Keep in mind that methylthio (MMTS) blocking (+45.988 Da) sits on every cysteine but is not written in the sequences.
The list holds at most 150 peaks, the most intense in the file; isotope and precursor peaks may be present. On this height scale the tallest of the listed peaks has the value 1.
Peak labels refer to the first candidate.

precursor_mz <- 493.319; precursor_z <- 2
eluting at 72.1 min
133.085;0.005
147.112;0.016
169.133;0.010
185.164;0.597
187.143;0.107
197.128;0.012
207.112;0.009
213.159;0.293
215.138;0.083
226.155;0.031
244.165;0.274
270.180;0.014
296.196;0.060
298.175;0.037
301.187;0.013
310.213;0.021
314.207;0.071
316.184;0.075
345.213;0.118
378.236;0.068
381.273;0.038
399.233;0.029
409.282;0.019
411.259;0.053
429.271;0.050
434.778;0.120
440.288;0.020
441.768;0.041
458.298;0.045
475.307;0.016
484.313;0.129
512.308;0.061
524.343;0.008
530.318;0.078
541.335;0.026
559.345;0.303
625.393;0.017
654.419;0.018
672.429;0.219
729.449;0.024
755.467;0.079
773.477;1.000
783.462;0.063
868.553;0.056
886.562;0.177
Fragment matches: 147.112 is y1+, 185.164 is a2+, 187.143 is internal LT-CO, 197.128 is internal LT-H2O, 213.159 is b2+, 215.138 is internal LT, 226.155 is y2-H2O+, 244.165 is y2+, 296.196 is b3-H2O+, 298.175 is internal TIT-H2O, 314.207 is b3+, 316.184 is internal TIT, 345.213 is y3+, 378.236 is y7-H2O++, 409.282 is b4-H2O+, 429.271 is internal LTIT, 434.778 is y8-H2O++, 440.288 is y4-H2O+, 458.298 is y4+, 484.313 is prec-H2O++, 541.335 is y5-H2O+, 559.345 is y5+, 654.419 is y6-H2O+, 672.429 is y6+, 755.467 is y7-H2O+, 773.477 is y7+, 868.553 is y8-H2O+, 886.562 is y8+
Sequence: VLTITLTPK [99%]
Modified residues: none; Calculated mass: 984.6219 Da; Observed mass: 984.623 Da; Peptide ends: one end was not made by the enzyme; Stretches of unproven order: none

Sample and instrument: Digestion of the proteins employed trypsin. Acquired on LTQ Orbitrap Elite.